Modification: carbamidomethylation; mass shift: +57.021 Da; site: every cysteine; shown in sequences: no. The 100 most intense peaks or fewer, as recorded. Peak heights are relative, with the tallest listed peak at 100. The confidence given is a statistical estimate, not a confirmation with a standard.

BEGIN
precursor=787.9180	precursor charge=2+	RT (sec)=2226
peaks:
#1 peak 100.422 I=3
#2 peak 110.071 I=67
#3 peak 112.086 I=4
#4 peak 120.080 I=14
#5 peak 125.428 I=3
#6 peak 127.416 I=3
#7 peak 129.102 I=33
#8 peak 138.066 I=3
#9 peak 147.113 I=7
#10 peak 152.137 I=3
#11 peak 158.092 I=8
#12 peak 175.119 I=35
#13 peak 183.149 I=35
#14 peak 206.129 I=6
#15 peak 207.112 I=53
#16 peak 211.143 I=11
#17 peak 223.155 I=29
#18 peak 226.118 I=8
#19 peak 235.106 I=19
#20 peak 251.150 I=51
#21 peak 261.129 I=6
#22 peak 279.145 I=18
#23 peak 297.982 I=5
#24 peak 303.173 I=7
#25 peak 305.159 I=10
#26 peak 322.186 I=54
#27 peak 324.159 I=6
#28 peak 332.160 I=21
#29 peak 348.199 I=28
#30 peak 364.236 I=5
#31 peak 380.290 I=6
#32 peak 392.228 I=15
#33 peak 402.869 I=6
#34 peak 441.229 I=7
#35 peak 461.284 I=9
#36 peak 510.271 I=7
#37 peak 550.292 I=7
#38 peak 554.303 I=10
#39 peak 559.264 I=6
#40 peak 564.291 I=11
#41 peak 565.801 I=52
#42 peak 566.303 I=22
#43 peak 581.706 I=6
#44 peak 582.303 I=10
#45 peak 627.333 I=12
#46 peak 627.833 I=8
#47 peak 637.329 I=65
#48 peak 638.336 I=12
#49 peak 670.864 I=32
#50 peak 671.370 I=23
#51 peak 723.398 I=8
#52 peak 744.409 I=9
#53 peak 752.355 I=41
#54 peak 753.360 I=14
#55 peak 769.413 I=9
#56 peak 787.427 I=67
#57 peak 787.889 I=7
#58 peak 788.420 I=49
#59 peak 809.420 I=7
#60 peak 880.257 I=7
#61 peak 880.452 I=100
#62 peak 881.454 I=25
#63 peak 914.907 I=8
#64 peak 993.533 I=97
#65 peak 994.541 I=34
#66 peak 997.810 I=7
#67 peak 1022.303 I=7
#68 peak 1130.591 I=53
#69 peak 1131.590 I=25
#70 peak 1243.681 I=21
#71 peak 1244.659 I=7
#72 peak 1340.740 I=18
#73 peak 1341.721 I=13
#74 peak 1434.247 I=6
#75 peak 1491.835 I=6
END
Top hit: SFPIHLKDSVEFR (near certain)
Formula: C73H111N19O20; Theoretical neutral mass: 1573.8253 Da; Precursor mass error: -2.4 ppm; Precursor neutral mass: 1573.821 Da; Residues whose order the peaks leave open: V10-E11
Annotation:
110.07 → imm H
112.09 → imm R-NH3
120.08 → imm F
158.09 → y(1)-NH3+
175.12 → y(1)+
183.15 → internal-PI-CO
207.11 → a(2)+
211.14 → internal-PI
223.16 → internal-IH-CO
235.11 → b(2)+
251.15 → internal-IH
305.16 → y(2)-NH3+
322.19 → y(2)+
332.16 → b(3)+
348.20 → b(6)++
364.24 → internal-IHL
461.28 → internal-PIHL
550.29 → y(4)+
554.30 → b(10)-NH3++
564.29 → b(5)-H2O+
565.80 → y(9)++
566.30 → y(9)++ isotope
582.30 → b(5)+
627.33 → b(11)++
627.83 → b(11)++ isotope
637.33 → y(5)+
638.34 → y(5)+ isotope
670.86 → y(11)++
671.37 → y(11)++ isotope
744.41 → y(12)++
752.36 → y(6)+
753.36 → y(6)+ isotope
880.45 → y(7)+
881.45 → y(7)+ isotope
993.53 → y(8)+
994.54 → y(8)+ isotope
1130.59 → y(9)+
1131.59 → y(9)+ isotope
1243.68 → y(10)+
1340.74 → y(11)+

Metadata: The sample: run type: standard. Peptides were fragmented with HCD. These are synthetic peptides, not a digest.